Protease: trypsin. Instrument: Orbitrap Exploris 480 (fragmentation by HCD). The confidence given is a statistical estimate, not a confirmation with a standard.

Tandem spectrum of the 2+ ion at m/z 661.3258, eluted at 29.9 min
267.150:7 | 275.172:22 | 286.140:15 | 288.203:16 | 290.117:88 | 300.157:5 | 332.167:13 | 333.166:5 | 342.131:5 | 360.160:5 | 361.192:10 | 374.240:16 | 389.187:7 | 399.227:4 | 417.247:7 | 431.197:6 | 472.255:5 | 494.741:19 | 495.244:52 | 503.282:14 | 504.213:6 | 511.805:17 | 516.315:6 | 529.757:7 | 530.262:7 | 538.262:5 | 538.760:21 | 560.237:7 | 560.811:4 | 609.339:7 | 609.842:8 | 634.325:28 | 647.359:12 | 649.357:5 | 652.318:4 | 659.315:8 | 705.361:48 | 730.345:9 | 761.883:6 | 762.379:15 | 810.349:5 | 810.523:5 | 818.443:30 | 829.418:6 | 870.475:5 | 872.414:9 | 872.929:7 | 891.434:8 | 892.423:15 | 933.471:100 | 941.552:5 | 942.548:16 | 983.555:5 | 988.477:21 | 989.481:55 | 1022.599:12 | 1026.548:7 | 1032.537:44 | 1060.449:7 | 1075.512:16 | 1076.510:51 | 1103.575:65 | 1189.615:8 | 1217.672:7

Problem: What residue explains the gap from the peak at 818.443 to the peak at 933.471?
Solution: A residue mass of 115.027, that of aspartate (D), matches the observed gap of 115.028.

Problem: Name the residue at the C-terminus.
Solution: That is lysine (K).

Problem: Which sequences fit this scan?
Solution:
  SMAVDLAMEVAGK (0.99)

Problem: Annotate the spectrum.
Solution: 275.172 (y3), 374.240 (y4), 503.282 (y5), 634.325 (y6), 705.361 (y7), 818.443 (y8), 933.471 (y9), 1032.537 (y10), 1103.575 (y11), 290.117 (b3), 389.187 (b4), 504.213 (b5), 361.192 (a4), 652.318 (prec-H2O²⁺), 286.140 (internal-AVD), 300.157 (internal-DLA), 360.160 (internal-MEV), 399.227 (internal-AVDL), 431.197 (internal-DLAM)
Probably mixed in: MLSPEDMVELR (2+, m/z 660.32): 288.203 (y2), 417.247 (y3), 516.315 (y4), 647.359 (y5), 762.379 (y6), 988.477 (y8), 1075.512 (y9)